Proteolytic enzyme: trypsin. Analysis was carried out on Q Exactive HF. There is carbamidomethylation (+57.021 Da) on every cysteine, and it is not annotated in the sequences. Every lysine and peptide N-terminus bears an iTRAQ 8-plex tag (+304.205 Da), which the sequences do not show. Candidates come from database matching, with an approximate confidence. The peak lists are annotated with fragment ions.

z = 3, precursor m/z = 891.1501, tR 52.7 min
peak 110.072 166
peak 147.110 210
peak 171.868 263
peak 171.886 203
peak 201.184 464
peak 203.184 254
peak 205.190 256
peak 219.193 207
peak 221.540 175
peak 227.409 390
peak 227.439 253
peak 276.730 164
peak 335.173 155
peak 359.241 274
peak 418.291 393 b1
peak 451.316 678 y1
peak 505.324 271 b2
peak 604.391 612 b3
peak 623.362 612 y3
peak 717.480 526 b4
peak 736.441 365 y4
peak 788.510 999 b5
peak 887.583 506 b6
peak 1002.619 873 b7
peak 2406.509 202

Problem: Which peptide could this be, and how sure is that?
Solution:
1. LSVLAVDPSSCTSGGSLLGDK - 0.99

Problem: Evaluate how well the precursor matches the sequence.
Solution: The m/z should be 891.1526 in theory, so the error is -2.8 ppm.

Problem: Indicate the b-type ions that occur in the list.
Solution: b1, b2, b3, b4, b5, b6 and b7.

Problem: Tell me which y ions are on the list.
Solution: y1, y3 and y4.

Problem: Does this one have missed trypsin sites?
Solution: None present.